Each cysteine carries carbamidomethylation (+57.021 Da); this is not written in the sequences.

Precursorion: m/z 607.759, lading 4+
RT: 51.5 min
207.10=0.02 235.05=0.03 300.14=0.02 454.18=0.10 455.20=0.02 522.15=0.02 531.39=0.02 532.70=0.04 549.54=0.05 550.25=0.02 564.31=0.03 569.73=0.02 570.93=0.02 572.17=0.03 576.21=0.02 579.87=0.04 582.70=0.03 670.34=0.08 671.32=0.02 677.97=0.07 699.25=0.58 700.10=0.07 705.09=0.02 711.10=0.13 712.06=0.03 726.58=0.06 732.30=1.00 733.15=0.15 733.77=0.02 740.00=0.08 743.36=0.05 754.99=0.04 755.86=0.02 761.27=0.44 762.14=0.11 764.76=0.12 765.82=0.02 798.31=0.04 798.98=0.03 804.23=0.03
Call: FSVSCMHGDM(+15.99)PQAERDEIM(+15.99)R (about even) / FSVSCM(+15.99)HGDMPQAERDEIM(+15.99)R (less likely) / FSVSCM(+15.99)HGDM(+15.99)PQAERDEIMR (less likely)
Protein: Probable eukaryotic initiation factor 4A (TCDM_08391, V5ASE8)
Residues: 286-305
Taxon: Trypanosoma cruzi
Precursor neutral mass: 2427.007 Da
Ions assigned for the first candidate: a2 = 207.10; b2 = 235.05; b8++ = 454.18; y4 = 564.31; y16+++ = 670.34; y17+++ = 699.25; y18+++ = 732.30; y19+++ = 761.27

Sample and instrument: The sample analysed here came from Trypanosoma cruzi Dm28c. Affinity-purified proteins were run into 4–12% NuPAGE gel, silver-stained, excised and digested in-gel with trypsin; peptides were analysed by nano LC-MS/MS on C18 with an Orbitrap (data-dependent CID). Recorded for this sample: strain: Dm28c; treatment: pull-down bait TceIF4AIII. The digestion used trypsin. Instrument: LTQ Orbitrap XL ETD. Fragment tolerance: 0.5 m/z.